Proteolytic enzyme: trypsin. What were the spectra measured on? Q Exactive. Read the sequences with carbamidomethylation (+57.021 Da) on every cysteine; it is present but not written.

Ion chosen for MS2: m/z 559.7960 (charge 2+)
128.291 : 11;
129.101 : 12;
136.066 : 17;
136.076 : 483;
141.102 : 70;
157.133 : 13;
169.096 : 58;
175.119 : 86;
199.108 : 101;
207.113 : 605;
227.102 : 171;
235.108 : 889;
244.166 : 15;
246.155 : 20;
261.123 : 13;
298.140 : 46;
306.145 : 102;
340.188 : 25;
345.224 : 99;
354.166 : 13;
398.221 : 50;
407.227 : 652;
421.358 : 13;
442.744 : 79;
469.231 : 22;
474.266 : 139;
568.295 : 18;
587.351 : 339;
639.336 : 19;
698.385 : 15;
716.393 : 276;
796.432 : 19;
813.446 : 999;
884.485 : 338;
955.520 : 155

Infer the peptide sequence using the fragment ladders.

The 2+ precursor at m/z 559.7960 corresponds to a neutral mass of 1117.577 Da.

Here is the y series, read from the C-terminus and starting from water plus a proton (19.018):
y1 175.119: +156.101 = R
y2 246.155: +71.036 = A
y3 345.224: +99.069 = V
y4 474.266: +129.042 = E
y5 587.351: +113.085 = L/I
y6 716.393: +129.042 = E
y7 813.446: +97.053 = P
y8 884.485: +71.039 = A
y9 955.520: +71.035 = A
From the last y ion up to MH+: 163.06 = Y

b ions in order from the N-terminus, measured from a proton (1.007):
b2 235.108: +234.101 = a gap that may be A + Y, or F + S, or H + P (this step gives no order)
b3 306.145: +71.037 = A

Peptide: YAAPELEVAR | calculated mass: 1117.577 Da. Telling L from I takes more than these masses.

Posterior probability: 99%
What each peak is: 136.076 -> imm Y | 141.102 -> internal AP-CO | 169.096 -> internal AP | 175.119 -> y1 | 199.108 -> internal PE-CO | 207.113 -> a2 | 227.102 -> internal PE | 235.108 -> b2 | 246.155 -> y2 | 298.140 -> internal APE | 306.145 -> b3 | 340.188 -> internal PEL | 345.224 -> y3 | 398.221 -> y7-H2O 2+ | 407.227 -> y7 2+ | 442.744 -> y8 2+ | 469.231 -> internal PELE | 474.266 -> y4 | 568.295 -> internal PELEV | 587.351 -> y5 | 639.336 -> internal PELEVA | 698.385 -> y6-H2O | 716.393 -> y6 | 813.446 -> y7 | 884.485 -> y8 | 955.520 -> y9